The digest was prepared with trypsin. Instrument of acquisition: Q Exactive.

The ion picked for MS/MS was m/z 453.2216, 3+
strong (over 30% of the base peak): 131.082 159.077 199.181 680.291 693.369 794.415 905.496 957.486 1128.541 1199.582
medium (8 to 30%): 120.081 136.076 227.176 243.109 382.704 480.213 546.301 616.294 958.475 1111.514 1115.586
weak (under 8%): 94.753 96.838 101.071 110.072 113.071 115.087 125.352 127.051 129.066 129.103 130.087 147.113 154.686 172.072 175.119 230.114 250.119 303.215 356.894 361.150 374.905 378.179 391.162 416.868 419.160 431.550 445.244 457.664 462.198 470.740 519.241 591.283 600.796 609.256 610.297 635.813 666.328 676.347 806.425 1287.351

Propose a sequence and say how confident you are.
SAAGNYTFNERK (99%)

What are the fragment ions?
mz,ion
101.071,int. AG-CO
120.081,Imm-F
129.066,int. AG
129.103,y1-H2O
130.087,y1-NH3
131.082,a2
136.076,Imm-Y
147.113,y1
159.077,b2
172.072,int. GN
230.114,b3
243.109,int. AGN
303.215,y2
391.162,int. FNE
546.301,y4
591.283,y10-H2O++
635.813,y11++
676.347,y5-NH3
693.369,y5
794.415,y6
957.486,y7
1111.514,y9-NH3
1128.541,y9
1199.582,y10

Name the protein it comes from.
Oxygen-insensitive NAD(P)H nitroreductase (nfsB, P15888, Salmonella typhimurium), residues 63 to 74 (other genes whose proteins hold it: 8).